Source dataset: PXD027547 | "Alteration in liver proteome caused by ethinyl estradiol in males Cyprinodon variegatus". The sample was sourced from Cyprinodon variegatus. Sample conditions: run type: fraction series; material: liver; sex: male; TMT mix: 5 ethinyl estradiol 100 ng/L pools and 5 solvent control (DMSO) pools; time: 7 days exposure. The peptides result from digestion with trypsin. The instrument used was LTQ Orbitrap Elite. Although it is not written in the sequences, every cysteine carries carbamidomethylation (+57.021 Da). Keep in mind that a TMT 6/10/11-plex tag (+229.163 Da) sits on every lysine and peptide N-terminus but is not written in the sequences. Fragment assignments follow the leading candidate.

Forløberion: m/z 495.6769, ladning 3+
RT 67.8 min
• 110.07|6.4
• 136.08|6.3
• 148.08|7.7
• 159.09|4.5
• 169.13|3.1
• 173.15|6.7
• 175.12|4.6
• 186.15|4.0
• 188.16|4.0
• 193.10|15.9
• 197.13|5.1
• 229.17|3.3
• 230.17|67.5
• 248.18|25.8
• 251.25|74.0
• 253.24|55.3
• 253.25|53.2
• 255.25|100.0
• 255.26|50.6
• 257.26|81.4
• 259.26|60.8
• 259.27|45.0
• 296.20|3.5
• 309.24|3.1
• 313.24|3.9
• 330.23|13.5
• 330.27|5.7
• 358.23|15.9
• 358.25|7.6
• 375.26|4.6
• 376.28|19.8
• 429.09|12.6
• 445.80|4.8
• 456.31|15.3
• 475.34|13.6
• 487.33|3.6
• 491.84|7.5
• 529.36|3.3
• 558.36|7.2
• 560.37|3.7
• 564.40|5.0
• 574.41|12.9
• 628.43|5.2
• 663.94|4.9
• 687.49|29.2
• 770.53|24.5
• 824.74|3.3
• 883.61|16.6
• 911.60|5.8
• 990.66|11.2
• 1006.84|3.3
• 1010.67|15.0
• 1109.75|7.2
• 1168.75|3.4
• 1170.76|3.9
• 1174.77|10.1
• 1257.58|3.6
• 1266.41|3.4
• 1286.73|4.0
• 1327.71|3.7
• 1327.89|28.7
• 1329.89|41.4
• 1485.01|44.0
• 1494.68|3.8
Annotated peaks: 230.17 tag ion, 330.23 a1, 358.23 b1, 358.25 b2 2+, 376.28 y1, 456.31 b4 2+, 475.34 y2, 564.40 y6 2+, 574.41 y3, 687.49 a2, 770.53 y5, 883.61 a4, 911.60 b4, 1010.67 b5, 1109.75 b6, 1485.01 parent
ID: QKPVVVK
Estimated probability: 0.95
Formula: C61[13C]12H128N13[15N]3O15
Bonds covered: 5 of 6
Protein match: Large ribosomal subunit protein eL28 (A0A3Q2DKE8)
Cleavage: one end was not made by the enzyme